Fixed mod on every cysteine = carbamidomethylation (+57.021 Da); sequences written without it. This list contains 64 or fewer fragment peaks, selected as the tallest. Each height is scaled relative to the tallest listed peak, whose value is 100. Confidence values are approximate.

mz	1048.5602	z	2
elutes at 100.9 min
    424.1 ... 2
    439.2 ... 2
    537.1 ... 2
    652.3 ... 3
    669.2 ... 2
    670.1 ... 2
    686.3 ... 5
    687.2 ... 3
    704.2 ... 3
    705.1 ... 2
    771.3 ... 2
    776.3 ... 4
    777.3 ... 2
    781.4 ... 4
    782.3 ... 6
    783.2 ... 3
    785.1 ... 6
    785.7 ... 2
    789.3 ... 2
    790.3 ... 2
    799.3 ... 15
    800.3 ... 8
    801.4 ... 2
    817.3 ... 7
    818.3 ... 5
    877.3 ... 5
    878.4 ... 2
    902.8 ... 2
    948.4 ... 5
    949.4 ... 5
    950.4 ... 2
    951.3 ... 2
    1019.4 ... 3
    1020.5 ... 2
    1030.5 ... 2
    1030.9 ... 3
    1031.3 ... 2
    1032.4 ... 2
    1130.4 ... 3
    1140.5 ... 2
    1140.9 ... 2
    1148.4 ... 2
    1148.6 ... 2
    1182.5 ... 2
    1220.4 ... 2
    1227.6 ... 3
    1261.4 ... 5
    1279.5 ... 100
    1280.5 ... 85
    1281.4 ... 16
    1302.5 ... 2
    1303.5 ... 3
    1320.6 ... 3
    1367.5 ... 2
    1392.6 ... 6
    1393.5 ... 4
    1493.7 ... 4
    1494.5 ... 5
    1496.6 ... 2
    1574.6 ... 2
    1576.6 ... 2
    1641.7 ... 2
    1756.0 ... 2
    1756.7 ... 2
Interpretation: QVIDFTIPYAATPAAFATAK (0.99)
Intensity explained: 68%
Cleavages seen: 8 of 19
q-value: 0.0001
Precursor neutral mass: 2095.106 Da
Stretches of unproven order: Q1-F5, P13-K20
Annotation:
    424.1 ... 2 = ?
    439.2 ... 2 = b4-17
    537.1 ... 2 = ?
    652.3 ... 3 = ?
    669.2 ... 2 = ?
    670.1 ... 2 = ?
    686.3 ... 5 = b6-18
    687.2 ... 3 = ?
    704.2 ... 3 = b6
    705.1 ... 2 = ?
    771.3 ... 2 = ?
    776.3 ... 4 = y8
    777.3 ... 2 = y8 13C
    781.4 ... 4 = ?
    782.3 ... 6 = ?
    783.2 ... 3 = ?
    785.1 ... 6 = ?
    785.7 ... 2 = ?
    789.3 ... 2 = ?
    790.3 ... 2 = ?
    799.3 ... 15 = b7-18
    800.3 ... 8 = ?
    801.4 ... 2 = ?
    817.3 ... 7 = b7
    818.3 ... 5 = ?
    877.3 ... 5 = y9
    878.4 ... 2 = ?
    902.8 ... 2 = ?
    948.4 ... 5 = y10
    949.4 ... 5 = ?
    950.4 ... 2 = ?
    951.3 ... 2 = ?
    1019.4 ... 3 = y11
    1020.5 ... 2 = y11 13C
    1030.5 ... 2 = ?
    1030.9 ... 3 = ?
    1031.3 ... 2 = ?
    1032.4 ... 2 = ?
    1130.4 ... 3 = b10-18
    1140.5 ... 2 = ?
    1140.9 ... 2 = ?
    1148.4 ... 2 = b10
    1148.6 ... 2 = ?
    1182.5 ... 2 = y12
    1220.4 ... 2 = ?
    1227.6 ... 3 = ?
    1261.4 ... 5 = ?
    1279.5 ... 100 = y13
    1280.5 ... 85 = y13 13C
    1281.4 ... 16 = ?
    1302.5 ... 2 = b12-18
    1303.5 ... 3 = b12-17
    1320.6 ... 3 = b12
    1367.5 ... 2 = ?
    1392.6 ... 6 = y14
    1393.5 ... 4 = y14 13C
    1493.7 ... 4 = y15
    1494.5 ... 5 = ?
    1496.6 ... 2 = ?
    1574.6 ... 2 = ?
    1576.6 ... 2 = ?
    1641.7 ... 2 = ?
    1756.0 ... 2 = ?
    1756.7 ... 2 = ?

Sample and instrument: The sample analysed here came from Rhizobium cf. leguminosarum. The sample: material: whole cell lysate; treatment: sulfoquinovose. Digestion: trypsin. The peptide ions were fragmented by CID; the mass spectrometer was LTQ Orbitrap Elite. Fragment m/z values are accurate only to about 0.5.